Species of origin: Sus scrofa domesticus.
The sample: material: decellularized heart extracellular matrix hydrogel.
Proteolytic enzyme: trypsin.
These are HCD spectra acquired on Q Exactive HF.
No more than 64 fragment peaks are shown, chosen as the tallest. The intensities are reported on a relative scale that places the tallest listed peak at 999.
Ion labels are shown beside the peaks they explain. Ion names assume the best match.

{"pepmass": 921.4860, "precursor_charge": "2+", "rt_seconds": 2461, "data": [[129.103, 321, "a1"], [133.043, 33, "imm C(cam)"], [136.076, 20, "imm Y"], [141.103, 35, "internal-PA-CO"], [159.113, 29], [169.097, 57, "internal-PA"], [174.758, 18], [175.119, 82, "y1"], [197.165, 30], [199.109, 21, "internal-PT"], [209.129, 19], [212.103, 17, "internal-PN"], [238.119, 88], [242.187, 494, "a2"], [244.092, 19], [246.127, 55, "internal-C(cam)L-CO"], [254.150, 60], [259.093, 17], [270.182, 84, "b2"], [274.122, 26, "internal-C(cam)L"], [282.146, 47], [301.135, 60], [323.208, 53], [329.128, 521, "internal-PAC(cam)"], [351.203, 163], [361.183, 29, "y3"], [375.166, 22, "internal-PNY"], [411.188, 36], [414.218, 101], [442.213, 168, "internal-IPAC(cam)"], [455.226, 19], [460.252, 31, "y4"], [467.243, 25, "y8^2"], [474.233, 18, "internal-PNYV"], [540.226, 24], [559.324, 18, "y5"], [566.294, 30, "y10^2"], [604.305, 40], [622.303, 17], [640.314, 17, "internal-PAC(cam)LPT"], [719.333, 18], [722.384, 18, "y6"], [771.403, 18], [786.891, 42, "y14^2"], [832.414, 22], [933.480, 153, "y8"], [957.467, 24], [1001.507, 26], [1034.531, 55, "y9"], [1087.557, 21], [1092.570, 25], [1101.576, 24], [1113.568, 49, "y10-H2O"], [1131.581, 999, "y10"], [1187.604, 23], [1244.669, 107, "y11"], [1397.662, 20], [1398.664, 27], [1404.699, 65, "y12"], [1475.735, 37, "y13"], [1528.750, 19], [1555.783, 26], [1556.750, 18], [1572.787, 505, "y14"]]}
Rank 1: (cam)-VIPAC(cam)LPTPNYVVADR
Conf.: leaning
Observed mass: 1840.957 Da